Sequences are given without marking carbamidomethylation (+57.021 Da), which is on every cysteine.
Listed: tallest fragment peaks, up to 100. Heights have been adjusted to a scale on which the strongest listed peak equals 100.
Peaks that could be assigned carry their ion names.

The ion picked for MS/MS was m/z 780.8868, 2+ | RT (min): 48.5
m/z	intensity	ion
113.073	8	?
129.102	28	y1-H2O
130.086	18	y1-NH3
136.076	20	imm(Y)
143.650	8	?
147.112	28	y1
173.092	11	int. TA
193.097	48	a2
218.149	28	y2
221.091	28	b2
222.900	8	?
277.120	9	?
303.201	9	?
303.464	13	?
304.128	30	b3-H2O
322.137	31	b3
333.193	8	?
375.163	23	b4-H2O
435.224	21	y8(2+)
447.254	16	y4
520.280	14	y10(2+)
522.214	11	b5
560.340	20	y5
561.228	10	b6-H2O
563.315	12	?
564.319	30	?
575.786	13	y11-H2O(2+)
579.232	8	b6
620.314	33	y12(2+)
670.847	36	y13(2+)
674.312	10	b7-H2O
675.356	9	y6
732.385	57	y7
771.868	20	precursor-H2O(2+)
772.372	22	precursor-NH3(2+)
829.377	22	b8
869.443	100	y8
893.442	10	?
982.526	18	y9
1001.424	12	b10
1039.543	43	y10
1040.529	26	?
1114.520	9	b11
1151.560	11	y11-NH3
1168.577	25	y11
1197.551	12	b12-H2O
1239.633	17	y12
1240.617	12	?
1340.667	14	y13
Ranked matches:
- GYTAEGIHGDLTQAK (secure)
Chemical formula: C67H105N19O24
Explained intensity: 85%
Cleavages seen: 12 of 14
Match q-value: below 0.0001
Organism: Bacillus atrophaeus
Neutral mass: 1559.759 Da

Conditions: Species: Bacillus atrophaeus ATCC 9372. Sample details: strain: ATCC 9372; material: spores; extract: SDS-PAGE single band, trypsin digest. The proteins had been digested by trypsin. Tandem mass spectra were obtained on Q Exactive HF.